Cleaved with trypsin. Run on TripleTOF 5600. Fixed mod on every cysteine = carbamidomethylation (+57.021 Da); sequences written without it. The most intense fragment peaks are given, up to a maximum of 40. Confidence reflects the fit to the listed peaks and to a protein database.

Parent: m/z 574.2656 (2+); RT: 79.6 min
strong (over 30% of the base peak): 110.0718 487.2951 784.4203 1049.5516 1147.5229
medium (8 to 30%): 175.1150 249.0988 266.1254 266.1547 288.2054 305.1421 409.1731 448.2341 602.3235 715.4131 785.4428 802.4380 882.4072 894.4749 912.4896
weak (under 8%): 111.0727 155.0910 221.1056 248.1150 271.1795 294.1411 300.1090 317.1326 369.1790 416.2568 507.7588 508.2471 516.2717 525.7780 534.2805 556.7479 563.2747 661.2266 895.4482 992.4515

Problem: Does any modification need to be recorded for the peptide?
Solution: Yes: phosphorylation on S3.

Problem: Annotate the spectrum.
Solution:
110.0718  H immonium
248.1150  b2-H2O
249.0988  b2-NH3
266.1254  b2
271.1795  y2-NH3
288.2054  y2
416.2568  y3
448.2341  b4-H3PO4
487.2951  y4
602.3235  y5
661.2266  b5
715.4131  y6
784.4203  y7-H3PO4
882.4072  y7
912.4896  y8-H3PO4
992.4515  y8-H2O
1147.5229  parent

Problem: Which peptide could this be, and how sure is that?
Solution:
1. HQS[+79.9663]IDAQLR: 0.99

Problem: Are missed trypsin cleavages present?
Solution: Missed cleavages: none.